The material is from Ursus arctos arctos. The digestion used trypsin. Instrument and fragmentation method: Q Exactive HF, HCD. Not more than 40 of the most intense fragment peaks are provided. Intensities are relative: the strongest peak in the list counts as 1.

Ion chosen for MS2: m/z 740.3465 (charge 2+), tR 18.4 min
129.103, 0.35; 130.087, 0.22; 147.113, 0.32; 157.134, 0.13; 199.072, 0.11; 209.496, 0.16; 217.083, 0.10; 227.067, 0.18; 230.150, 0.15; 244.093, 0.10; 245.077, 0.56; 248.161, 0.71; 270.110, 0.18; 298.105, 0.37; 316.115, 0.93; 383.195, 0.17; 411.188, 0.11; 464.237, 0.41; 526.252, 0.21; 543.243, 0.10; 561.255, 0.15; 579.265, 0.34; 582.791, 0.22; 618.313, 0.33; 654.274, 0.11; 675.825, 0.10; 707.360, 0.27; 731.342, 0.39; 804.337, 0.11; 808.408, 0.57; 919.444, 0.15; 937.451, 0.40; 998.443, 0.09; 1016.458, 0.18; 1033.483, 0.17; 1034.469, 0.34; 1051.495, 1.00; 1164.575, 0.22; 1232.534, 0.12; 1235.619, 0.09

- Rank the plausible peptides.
  EDALNETKDSETK
Reliability: 99%
Other contenders: none close

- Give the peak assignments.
  129.10 y1-H2O, 130.09 y1-NH3, 147.11 y1, 217.08 a2, 227.07 b2-H2O, 230.15 y2-H2O, 244.09 int. NE, 245.08 b2, 248.16 y2, 298.11 b3-H2O, 316.12 b3, 411.19 b4-H2O, 464.24 y4, 526.25 y9++, 543.24 b5, 561.26 y5-H2O, 579.27 y5, 582.79 y10++, 618.31 y11++, 654.27 b6-H2O, 675.83 y12++, 707.36 y6, 731.34 precursor-H2O++, 808.41 y7, 919.44 y8-H2O, 937.45 y8, 998.44 b9-H2O, 1016.46 b9, 1033.48 y9-H2O, 1034.47 y9-NH3, 1051.50 y9, 1164.58 y10, 1232.53 b11, 1235.62 y11

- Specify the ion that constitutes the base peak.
  That peak, m/z 1051.495, is y9: the last 9 residues (NETKDSETK), charge 1+.

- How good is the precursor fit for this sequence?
  The calculated value is m/z 740.3441, and the resulting error is +3.2 ppm.

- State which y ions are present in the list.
  y1, y2, y4, y5, y6, y7, y8, y9, y10, y11 and y12.